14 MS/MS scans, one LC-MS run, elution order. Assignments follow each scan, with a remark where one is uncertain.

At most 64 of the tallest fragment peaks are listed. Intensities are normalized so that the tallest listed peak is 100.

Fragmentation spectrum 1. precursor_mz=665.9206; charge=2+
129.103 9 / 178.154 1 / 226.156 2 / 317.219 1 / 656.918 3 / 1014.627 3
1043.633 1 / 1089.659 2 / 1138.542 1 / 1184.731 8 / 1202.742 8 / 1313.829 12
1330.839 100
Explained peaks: 129.10 = y1-H2O, 317.22 = y3, 656.92 = precursor-H2O++, 1014.63 = b8, 1089.66 = y9, 1184.73 = b10, 1202.74 = y10, 1330.84 = precursor
Candidate: KLQTRKMKGLK - 0.90
Elemental formula: C58H111N19O14S | Precursor mass error: -0.9 ppm | From protein: Ribosome production factor 2 homolog (RPF2, Q9H7B2) | Organism: Homo sapiens

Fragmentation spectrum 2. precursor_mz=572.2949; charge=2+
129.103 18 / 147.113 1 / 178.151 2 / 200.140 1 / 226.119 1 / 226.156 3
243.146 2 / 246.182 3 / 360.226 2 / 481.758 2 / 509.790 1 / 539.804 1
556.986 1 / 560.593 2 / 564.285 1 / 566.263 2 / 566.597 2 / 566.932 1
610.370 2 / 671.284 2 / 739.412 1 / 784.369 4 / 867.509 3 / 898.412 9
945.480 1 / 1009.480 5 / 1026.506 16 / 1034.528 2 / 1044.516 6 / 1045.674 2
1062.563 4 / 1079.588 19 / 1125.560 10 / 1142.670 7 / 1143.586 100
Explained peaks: 246.18 = y2, 360.23 = y3, 610.37 = y5, 671.28 = b5, 739.41 = y6, 784.37 = b6, 867.51 = y7, 898.41 = b7, 1009.48 = b8-NH3, 1026.51 = b8, 1143.59 = precursor
Candidate: M[+15.9949]EKEHLNKV - 0.99
Elemental formula: C48H82N14O16S | Precursor mass error: -0.1 ppm | From protein: Kinesin-1 heavy chain (KIF5B, P33176) | Organism: Homo sapiens

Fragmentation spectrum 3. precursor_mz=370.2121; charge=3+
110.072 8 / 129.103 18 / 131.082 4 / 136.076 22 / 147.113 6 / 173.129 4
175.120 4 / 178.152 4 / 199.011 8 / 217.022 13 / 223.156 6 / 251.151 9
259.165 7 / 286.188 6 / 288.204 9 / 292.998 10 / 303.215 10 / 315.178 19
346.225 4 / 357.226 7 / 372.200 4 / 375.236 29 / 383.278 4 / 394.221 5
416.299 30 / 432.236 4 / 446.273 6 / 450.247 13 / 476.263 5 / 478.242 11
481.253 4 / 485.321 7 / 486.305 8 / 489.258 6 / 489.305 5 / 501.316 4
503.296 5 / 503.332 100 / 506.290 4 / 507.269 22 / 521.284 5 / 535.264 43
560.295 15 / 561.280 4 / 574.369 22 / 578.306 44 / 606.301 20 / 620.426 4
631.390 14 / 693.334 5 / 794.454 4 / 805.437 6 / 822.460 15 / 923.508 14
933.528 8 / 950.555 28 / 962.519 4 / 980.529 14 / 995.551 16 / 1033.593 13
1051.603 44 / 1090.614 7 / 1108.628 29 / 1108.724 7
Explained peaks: 129.10 = y1-H2O, 131.08 = a2, 136.08 = imm Y, 147.11 = y1, 286.19 = y2-NH3, 303.22 = y2, 315.18 = b3, 357.23 = int(SLR), 416.30 = y3, 450.25 = a4, 478.24 = b4, 485.32 = y4-H2O, 486.31 = y4-NH3, 503.33 = y4, 507.27 = a5, 535.26 = b5, 574.37 = y5, 578.31 = a6, 606.30 = b6, 631.39 = y6, 693.33 = b7, 794.45 = y7, 933.53 = y8-NH3, 950.56 = y8, 962.52 = b9, 1033.59 = y9-H2O, 1051.60 = y9, 1108.63 = precursor
Candidate: GTRYGASLRK - 0.99
Elemental formula: C47H81N17O14 | Precursor mass error: -0.4 ppm | From protein: Large ribosomal subunit protein eL43 (RPL37A, P61513) | Organism: Homo sapiens

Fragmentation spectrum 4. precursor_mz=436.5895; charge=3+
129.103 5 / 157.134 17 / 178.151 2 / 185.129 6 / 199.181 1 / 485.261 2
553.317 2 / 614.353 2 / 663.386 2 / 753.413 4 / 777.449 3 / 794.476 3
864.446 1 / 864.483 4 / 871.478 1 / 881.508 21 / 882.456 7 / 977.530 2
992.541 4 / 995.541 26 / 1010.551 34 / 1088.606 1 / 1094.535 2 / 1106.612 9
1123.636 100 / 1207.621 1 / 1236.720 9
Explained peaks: 129.10 = y1-H2O, 157.13 = a2, 185.13 = b2, 553.32 = y9-H2O++, 777.45 = y6-NH3, 794.48 = y6, 864.48 = y7-NH3, 881.51 = y7, 992.54 = y8-H2O, 1010.55 = y8, 1106.61 = y9-NH3, 1123.64 = y9, 1236.72 = y10
Candidate: ALLESPHTRRK - 0.99
Elemental formula: C56H98N20O16 | Precursor mass error: -0.2 ppm

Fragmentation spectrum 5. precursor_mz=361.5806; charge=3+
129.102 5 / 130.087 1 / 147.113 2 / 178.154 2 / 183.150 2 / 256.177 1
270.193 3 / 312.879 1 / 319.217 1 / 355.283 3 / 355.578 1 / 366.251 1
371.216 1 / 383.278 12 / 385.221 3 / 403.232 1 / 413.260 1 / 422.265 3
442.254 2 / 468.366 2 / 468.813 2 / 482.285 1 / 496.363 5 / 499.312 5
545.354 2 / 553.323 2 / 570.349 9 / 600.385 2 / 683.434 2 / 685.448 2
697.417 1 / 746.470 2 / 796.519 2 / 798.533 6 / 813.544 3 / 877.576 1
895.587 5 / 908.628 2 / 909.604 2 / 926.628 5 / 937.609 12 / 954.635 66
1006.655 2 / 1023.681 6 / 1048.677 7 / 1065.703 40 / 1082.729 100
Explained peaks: 129.10 = y1-H2O, 130.09 = y1-NH3, 147.11 = y1, 270.19 = b2, 355.28 = a3, 355.58 = precursor-H2O+++, 366.25 = b3-NH3, 383.28 = b3, 413.26 = y3-H2O, 468.37 = a4, 468.81 = b7++, 496.36 = b4, 570.35 = y4-NH3, 683.43 = y5-NH3, 796.52 = y6-NH3, 813.54 = y6, 1082.73 = precursor
Candidate: LRLLRQRK - 0.75 / RLLLQRKR - 0.05 / anything else - 0.20
More than one sequence is compatible with the scan.

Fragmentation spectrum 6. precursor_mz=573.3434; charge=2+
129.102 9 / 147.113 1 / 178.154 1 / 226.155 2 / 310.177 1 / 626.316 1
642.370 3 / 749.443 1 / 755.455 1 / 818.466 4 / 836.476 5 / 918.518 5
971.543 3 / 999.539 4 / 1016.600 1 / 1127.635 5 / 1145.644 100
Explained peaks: 642.37 = y5, 755.46 = y6, 918.52 = y7
Candidate: KVYLPNKQR - 0.90
Elemental formula: C52H88N16O13 | Precursor mass error: +0.5 ppm | From protein: Serine/threonine-protein kinase A-Raf (ARAF, P10398) | Organism: Homo sapiens
Probably mixed in: RIIHGTASYK (2+, m/z 573.32): 147.11 = y1, 310.18 = y2, 626.32 = y6, 749.44 = b7, 836.48 = b8, 999.54 = b9

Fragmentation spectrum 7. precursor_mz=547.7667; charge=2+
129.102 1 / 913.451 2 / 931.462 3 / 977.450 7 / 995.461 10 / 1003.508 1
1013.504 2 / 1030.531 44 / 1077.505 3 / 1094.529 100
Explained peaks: 913.45 = b8-CH4SO, 977.45 = b8, 1094.53 = precursor
Candidate: REM[+15.9949]SRSVDV - 0.60 / anything else - 0.40

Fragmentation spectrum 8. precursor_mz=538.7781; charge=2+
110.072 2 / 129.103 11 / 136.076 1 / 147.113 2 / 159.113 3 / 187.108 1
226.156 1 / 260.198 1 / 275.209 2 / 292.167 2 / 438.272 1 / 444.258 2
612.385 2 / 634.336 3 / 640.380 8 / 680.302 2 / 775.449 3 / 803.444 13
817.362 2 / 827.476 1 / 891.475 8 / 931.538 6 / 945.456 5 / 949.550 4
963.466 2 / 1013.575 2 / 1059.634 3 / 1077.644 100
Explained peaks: 110.07 = imm H, 260.20 = y2, 680.30 = b6, 817.36 = b7, 945.46 = b8
Candidate: HENDAIHKI - 0.75 / anything else - 0.25
Probably mixed in: RSSIPVYKK (2+, m/z 539.32): 147.11 = y1, 275.21 = y2, 438.27 = y3, 444.26 = b4, 640.38 = b6, 803.44 = b7, 931.54 = b8

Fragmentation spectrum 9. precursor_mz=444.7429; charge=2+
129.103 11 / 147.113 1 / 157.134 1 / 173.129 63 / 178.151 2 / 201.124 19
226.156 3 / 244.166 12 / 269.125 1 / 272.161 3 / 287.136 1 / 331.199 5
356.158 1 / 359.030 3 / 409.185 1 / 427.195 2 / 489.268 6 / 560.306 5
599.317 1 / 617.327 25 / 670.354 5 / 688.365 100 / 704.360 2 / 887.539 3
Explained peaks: 129.10 = y1-H2O, 147.11 = y1, 173.13 = a2, 201.12 = b2, 226.16 = y2-H2O, 244.17 = y2, 272.16 = b3, 287.14 = int(AGAS), 331.20 = y3, 489.27 = y5, 560.31 = y6, 599.32 = y7-H2O, 617.33 = y7, 670.35 = y8-H2O, 688.37 = y8
Candidate: SIAGASASPK - 0.99
Elemental formula: C37H65N11O14 | Precursor mass error: +0.0 ppm | From protein: Desmoplakin (DSP, P15924) | Organism: Homo sapiens

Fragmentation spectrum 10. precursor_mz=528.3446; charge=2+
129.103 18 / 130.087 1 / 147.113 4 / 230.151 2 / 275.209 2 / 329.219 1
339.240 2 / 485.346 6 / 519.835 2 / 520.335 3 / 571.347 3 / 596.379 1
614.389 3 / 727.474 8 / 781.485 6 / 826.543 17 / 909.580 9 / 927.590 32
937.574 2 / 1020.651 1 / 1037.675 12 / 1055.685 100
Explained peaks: 129.10 = y1-H2O, 130.09 = y1-NH3, 147.11 = y1, 230.15 = b2, 275.21 = y2, 329.22 = b3, 339.24 = int(PLK), 485.35 = y4, 519.84 = precursor-NH3++, 571.35 = b5, 596.38 = y5-H2O, 614.39 = y5, 727.47 = y6, 781.49 = b7, 826.54 = y7, 909.58 = b8, 927.59 = y8, 1055.69 = precursor
Candidate: KTVIEPLKK - 0.99
Elemental formula: C49H90N12O13 | Precursor mass error: -0.4 ppm | From protein: Bridging integrator 3 (BIN3, Q9NQY0) | Organism: Homo sapiens

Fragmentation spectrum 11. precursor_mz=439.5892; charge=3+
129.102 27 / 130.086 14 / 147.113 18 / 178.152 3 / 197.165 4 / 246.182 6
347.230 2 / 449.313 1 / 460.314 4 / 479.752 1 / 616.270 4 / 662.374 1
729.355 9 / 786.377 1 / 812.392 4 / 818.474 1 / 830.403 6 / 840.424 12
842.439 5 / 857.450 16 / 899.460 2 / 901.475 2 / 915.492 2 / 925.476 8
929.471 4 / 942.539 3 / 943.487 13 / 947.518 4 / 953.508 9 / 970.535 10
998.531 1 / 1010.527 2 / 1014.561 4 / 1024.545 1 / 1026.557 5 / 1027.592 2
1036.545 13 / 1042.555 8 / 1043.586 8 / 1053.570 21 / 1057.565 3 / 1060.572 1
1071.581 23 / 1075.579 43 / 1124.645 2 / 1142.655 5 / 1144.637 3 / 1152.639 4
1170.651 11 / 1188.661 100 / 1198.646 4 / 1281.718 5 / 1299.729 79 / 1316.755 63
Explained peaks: 129.10 = y1-H2O, 130.09 = y1-NH3, 147.11 = y1, 246.18 = y2, 347.23 = y3, 460.31 = y4, 662.37 = y6, 818.47 = y7, 840.42 = b7-NH3, 857.45 = b7, 942.54 = a8, 947.52 = y8, 953.51 = b8-NH3, 970.54 = b8, 1043.59 = a9, 1053.57 = b9-H2O, 1057.57 = y9-H2O, 1071.58 = b9, 1075.58 = y9, 1142.66 = a10, 1152.64 = b10-H2O, 1170.65 = b10, 1188.66 = y10, 1316.76 = precursor
Candidate: KLQERSDLTVK - 0.99
Elemental formula: C56H101N17O19 | Precursor mass error: -0.1 ppm | From protein: Serine palmitoyltransferase 1 (SPTLC1, O15269) | Organism: Homo sapiens

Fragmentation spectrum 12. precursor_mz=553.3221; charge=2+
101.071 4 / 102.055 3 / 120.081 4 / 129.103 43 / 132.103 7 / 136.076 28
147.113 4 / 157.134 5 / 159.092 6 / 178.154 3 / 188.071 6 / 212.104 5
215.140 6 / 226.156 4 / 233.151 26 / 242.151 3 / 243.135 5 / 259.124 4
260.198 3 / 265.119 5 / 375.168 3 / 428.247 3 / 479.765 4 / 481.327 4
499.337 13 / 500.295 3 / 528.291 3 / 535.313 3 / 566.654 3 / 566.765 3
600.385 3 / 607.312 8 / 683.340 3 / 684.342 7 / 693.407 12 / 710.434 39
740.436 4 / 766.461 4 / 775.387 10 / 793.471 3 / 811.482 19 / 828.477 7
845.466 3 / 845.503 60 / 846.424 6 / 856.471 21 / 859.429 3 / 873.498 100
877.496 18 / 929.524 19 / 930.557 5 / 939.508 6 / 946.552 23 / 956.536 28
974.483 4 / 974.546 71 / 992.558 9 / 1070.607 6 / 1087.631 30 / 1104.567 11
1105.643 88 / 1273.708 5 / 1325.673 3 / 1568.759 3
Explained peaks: 132.10 = y1, 136.08 = imm Y, 212.10 = int(PN), 215.14 = y2-H2O, 233.15 = y2, 265.12 = int(YT), 375.17 = int(PNY), 428.25 = b7-H2O++, 481.33 = b4-H2O, 499.34 = b4, 607.31 = y5, 693.41 = b6-NH3, 710.43 = b6, 845.50 = a7, 856.47 = b7-NH3, 873.50 = b7, 946.55 = a8, 956.54 = b8-H2O, 974.55 = b8, 1105.64 = precursor
Candidate: KRLTPNYTL - 0.99
Elemental formula: C50H84N14O14 | Precursor mass error: +0.5 ppm | From protein: Voltage-dependent calcium channel subunit alpha-2/delta-2 (CACNA2D2, Q9NY47) | Organism: Homo sapiens

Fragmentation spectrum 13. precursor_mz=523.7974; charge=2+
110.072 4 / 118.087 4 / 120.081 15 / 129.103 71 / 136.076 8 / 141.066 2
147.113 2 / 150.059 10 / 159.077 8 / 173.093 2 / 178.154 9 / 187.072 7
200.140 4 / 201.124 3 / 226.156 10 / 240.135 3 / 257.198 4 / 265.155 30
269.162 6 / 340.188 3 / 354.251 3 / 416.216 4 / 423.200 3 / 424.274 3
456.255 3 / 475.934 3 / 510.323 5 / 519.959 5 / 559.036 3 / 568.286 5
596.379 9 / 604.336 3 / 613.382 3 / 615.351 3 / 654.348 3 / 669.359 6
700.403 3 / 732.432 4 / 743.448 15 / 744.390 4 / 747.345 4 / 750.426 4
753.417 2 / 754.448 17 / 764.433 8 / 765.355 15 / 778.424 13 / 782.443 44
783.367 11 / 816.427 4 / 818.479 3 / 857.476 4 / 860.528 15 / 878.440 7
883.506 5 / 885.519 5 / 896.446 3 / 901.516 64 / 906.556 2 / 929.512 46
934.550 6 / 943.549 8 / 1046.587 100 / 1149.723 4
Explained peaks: 118.09 = y1, 120.08 = imm F, 159.08 = a2, 187.07 = b2, 265.16 = y2, 340.19 = int(PEI), 354.25 = int(KKP), 456.26 = b8-H2O++, 604.34 = y5, 669.36 = b6, 732.43 = y6, 754.45 = a7, 764.43 = b7-H2O, 782.44 = b7, 860.53 = y7, 901.52 = a8, 929.51 = b8, 1046.59 = precursor
Candidate: GEKKPEIFV - 0.99
Elemental formula: C49H79N11O14 | Precursor mass error: -0.5 ppm | From protein: Terminal uridylyltransferase 7 (TUT7, Q5VYS8) | Organism: Homo sapiens

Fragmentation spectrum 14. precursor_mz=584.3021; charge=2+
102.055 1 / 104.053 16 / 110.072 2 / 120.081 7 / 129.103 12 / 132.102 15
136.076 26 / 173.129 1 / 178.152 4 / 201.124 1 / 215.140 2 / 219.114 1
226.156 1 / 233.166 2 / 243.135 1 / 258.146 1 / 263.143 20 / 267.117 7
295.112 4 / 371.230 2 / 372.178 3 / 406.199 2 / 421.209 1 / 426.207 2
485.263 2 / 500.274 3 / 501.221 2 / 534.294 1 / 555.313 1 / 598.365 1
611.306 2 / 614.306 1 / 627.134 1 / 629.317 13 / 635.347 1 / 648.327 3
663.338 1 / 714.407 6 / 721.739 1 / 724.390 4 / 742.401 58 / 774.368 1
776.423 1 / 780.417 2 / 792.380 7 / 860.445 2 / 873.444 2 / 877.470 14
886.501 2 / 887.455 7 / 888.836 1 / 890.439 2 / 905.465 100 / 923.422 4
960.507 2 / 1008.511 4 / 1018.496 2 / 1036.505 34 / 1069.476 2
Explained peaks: 102.06 = imm E, 104.05 = imm M, 132.10 = y1, 136.08 = imm Y, 215.14 = int(EL-CO), 243.14 = int(EL), 258.15 = b2, 263.14 = y2, 267.12 = int(YM-CO), 295.11 = int(YM), 371.23 = b3, 372.18 = int(ELE), 406.20 = int(EIY), 426.21 = y3, 485.26 = int(LEEI), 500.27 = b4, 501.22 = int(ELEE), 611.31 = b5-H2O, 629.32 = b5, 714.41 = a6, 724.39 = b6-H2O, 742.40 = b6, 877.47 = a7, 887.46 = b7-H2O, 905.47 = b7, 1008.51 = a8, 1018.50 = b8-H2O, 1036.51 = b8
Candidate: KELEEIYML - 0.99
Elemental formula: C53H86N10O17S | Precursor mass error: +0.3 ppm

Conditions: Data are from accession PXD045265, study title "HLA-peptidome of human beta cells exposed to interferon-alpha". The sample was taken from Homo sapiens. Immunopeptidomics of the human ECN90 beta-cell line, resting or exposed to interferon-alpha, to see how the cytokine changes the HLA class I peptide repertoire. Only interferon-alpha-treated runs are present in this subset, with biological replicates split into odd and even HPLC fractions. Sample details: strain: ECN90 beta-cell line; material: pancreatic beta cells; treatment: interferon-alpha; fraction: even HPLC fractions pool. There was no protease digestion in this experiment. The measurements were made on Q Exactive HF.